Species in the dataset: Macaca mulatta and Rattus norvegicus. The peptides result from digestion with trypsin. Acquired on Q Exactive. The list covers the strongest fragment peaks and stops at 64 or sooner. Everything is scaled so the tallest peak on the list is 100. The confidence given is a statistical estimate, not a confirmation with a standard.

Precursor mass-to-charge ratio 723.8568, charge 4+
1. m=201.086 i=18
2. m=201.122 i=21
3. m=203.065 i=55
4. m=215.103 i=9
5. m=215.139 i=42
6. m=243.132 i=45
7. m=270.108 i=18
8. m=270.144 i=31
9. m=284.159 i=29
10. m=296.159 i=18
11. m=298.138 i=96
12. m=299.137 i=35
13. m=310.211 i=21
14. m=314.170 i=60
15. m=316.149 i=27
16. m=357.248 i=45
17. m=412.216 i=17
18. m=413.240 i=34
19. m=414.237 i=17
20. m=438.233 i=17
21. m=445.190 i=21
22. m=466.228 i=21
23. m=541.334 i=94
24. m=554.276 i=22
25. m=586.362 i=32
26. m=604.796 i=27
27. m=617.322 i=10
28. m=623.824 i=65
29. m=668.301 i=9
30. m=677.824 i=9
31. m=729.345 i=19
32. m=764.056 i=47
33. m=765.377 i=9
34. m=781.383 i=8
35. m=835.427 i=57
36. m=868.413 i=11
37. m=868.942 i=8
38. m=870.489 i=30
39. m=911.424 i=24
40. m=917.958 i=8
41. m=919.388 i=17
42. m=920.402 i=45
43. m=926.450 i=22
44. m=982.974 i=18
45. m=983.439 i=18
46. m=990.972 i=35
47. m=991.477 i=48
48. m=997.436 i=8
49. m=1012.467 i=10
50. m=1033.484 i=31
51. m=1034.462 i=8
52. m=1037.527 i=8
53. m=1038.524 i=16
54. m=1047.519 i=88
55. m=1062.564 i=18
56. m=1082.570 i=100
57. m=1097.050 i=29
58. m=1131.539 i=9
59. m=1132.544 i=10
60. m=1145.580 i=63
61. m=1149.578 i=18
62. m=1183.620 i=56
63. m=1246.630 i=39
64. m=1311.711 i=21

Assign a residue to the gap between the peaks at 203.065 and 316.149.
The peaks are 113.084 apart, matching leucine or isoleucine (L/I) with residue mass 113.084.

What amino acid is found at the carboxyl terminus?
Lysine [K].

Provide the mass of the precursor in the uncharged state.
The expression (m/z − 1.00728) × 4 evaluates to 2891.398 Da.

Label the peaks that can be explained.
y3+ +PLK	357.248
y5+ +PS	541.334
y8+ +SLE	870.489
y10+ +PD	1082.570
y11+ +T	1183.620
y12+ +K	1311.711
y16++	868.942
y17++ +D	926.450
y18++ +E	990.972
y19++ +L	1047.519
y20++ +V	1097.050
y21++ +P	1145.580
y21+++	764.056
b2+ +DS	203.065
b3+ +L	316.149
b4+ +E	445.190
y19-H2O++	1038.524
b3-H2O+	298.138
internal-EA	201.086
internal-SL	201.122
internal-LE-CO	215.139
internal-LE	243.132
internal-SPV	284.159
internal-LEA-H2O	296.159
internal-PVL	310.211
internal-LEA	314.170
y18++ isotope	991.477

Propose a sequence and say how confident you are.
DSLEASPVLEDNSSHKTPDSLEPSPLK (confidence 99%)

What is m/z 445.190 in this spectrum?
The signal at m/z 445.190 is annotated b4+: the first 4 residues (DSLE), charge 1+.